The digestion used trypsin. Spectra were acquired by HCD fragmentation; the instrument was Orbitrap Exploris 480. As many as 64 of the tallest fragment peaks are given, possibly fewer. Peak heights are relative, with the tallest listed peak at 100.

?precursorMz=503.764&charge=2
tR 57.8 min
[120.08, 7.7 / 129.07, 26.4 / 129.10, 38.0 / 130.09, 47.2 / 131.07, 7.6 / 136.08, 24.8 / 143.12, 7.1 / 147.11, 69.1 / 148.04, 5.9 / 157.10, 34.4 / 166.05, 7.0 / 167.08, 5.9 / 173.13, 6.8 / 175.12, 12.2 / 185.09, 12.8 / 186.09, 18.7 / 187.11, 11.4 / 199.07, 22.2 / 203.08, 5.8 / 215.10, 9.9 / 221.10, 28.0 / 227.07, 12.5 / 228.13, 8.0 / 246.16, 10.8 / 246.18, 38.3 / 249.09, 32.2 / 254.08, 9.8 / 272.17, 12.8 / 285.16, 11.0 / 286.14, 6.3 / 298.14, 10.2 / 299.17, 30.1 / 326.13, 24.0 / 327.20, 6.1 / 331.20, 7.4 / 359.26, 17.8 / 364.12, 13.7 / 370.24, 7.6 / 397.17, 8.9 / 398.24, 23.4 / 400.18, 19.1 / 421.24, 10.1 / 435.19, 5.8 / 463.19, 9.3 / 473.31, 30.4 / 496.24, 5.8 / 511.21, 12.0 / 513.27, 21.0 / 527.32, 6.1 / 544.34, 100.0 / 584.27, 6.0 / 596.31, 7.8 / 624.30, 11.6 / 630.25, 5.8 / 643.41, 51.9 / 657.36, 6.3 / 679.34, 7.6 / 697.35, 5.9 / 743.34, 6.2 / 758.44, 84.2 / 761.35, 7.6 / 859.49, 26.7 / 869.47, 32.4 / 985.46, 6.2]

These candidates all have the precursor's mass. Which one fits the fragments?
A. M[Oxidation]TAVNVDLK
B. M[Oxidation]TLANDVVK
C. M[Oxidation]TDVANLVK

It is C, M[Oxidation]TDVANLVK.

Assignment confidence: 0.99
Peak identities:
- y5, 544.34
- y7, 758.44
- y1, 147.11
- y6, 643.41
- y1-NH3, 130.09
- y2, 246.18
- y1-H2O, 129.10
- b2, 249.09
- y4, 473.31
- internal ANL, 299.17
- a2, 221.10
- y8, 859.49
- internal VANL, 398.24
- internal DVAN, 400.18
- internal AN, 186.09
- y3, 359.26
- b3, 364.12
- b2-CH4SO, 185.09
- internal DV-CO, 187.11
- internal VAN, 285.16
- y8-H2O++, 421.24
- internal DV, 215.10
- b4, 463.19
- internal NL, 228.13
- b7, 761.35
- internal DVA, 286.14
- b7-H2O, 743.34
- internal NLV, 327.20
- y5-NH3, 527.32
- b6-CH4SO, 584.27
- b7-CH4SO, 697.35
- b6-H2O, 630.25
- a4, 435.19